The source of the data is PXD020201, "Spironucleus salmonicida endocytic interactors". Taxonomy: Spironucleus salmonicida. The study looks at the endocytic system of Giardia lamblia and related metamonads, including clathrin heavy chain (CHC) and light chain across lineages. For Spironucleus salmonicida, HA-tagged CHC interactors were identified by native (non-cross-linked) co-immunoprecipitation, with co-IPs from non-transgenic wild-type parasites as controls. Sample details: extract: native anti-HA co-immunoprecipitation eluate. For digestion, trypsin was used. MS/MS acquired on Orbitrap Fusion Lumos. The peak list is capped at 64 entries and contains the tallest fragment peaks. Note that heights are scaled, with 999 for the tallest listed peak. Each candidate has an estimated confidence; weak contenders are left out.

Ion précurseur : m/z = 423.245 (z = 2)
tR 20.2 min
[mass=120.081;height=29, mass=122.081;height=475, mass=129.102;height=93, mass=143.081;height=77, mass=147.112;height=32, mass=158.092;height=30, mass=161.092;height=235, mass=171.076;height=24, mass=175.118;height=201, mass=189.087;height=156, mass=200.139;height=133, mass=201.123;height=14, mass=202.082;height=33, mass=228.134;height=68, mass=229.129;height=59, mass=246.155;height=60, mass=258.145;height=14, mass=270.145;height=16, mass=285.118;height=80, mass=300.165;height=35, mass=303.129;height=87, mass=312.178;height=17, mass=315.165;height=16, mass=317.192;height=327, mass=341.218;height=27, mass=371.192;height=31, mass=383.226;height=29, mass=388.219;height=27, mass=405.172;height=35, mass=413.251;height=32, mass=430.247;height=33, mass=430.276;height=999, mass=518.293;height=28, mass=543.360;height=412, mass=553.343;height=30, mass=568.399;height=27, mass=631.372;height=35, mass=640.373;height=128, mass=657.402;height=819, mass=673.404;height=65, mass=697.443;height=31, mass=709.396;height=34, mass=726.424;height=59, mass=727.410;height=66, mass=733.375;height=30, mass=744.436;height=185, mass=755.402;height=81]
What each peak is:
m/z 175.118: y1 +R
m/z 246.155: y2 +A
m/z 317.192: y3 +A
m/z 430.276: y4 +L
m/z 543.360: y5 +I
m/z 657.402: y6 +N
m/z 744.436: y7 +S
m/z 189.087: b2 +TS
m/z 303.129: b3 +N
m/z 158.092: y1-NH3
m/z 229.129: y2-NH3
m/z 300.165: y3-NH3
m/z 413.251: y4-NH3
m/z 640.373: y6-NH3
m/z 726.424: y7-H2O
m/z 727.410: y7-NH3
m/z 171.076: b2-H2O
m/z 285.118: b3-H2O
m/z 161.092: a2
m/z 143.081: internal AA
m/z 200.139: internal NI-CO
m/z 202.082: internal SN
m/z 228.134: internal NI
m/z 315.165: internal SNI
m/z 341.218: internal NIL
Sequences that fit:
  TSNILAAR - 99%
Modified residues: none; Molecular formula: C35H64N12O12; Monoisotopic mass: 844.4767 Da; Bonds covered: 7 of 7; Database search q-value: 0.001; Taxon: Spironucleus salmonicida; Measured neutral mass: 844.475 Da; Residues whose order the peaks leave open: none